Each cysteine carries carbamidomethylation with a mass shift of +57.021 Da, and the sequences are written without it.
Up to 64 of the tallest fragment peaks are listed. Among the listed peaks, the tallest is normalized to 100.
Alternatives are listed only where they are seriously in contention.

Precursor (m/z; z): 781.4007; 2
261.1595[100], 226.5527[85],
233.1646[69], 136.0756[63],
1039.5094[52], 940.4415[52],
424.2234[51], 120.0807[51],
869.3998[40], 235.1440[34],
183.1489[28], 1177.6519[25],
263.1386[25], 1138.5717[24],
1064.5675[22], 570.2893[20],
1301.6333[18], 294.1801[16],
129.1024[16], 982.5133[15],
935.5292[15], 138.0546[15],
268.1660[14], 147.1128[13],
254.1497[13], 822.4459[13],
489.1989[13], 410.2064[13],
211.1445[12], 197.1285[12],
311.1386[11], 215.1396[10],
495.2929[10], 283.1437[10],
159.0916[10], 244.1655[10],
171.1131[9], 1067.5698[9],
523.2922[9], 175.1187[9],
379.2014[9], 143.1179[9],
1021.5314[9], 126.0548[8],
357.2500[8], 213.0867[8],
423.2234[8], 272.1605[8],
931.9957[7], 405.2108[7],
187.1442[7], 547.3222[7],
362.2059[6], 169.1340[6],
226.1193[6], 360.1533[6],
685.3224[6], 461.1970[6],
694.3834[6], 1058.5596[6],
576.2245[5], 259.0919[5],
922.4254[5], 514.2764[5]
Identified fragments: 147.1128 [y1 +K], 294.1801 [y2 +F], 423.2234 [y3 +E], 570.2893 [y4 +F], 685.3224 [y5 +D], 869.3998 [y7 +SP], 940.4415 [y8 +A], 1039.5094 [y9 +V], 1138.5717 [y10 +V], 1301.6333 [y11 +Y], 261.1595 [b2 +LF], 424.2234 [b3 +Y], 523.2922 [b4 +V], 129.1024 [y1-18], 405.2108 [y3-18], 922.4254 [y8-18], 233.1646 [a2], 495.2929 [a4], 143.1179 [internal VA-28], 171.1131 [internal VA], 213.0867 [internal PD], 235.1440 [internal YV-28], 263.1386 [internal YV], 283.1437 [internal FY-28], 311.1386 [internal FY], 360.1533 [internal PDF], 362.2059 [internal YVV], 410.2064 [internal FYV], 489.1989 [internal PDFE], 120.0807 [immonium F], 136.0756 [immonium Y]
Best hit: LFYVVASPDFEFK, very strong
Precursor error: +0.3 ppm
Cleavages seen: 10 of 12
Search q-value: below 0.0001
Protein's organism: Fervidobacterium pennivorans
Neutral mass: 1560.787 Da
Order not fixed by the main ion series: L1-F2, S7-P8

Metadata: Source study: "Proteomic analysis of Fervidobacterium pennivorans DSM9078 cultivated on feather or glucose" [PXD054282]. The specimen is from Fervidobacterium pennivorans DSM 9078. Experimental condition: strain: DSM 9078; genome: CP003260. Enzyme used for proteolysis: trypsin. The instrument in this experiment was Orbitrap Exploris 480.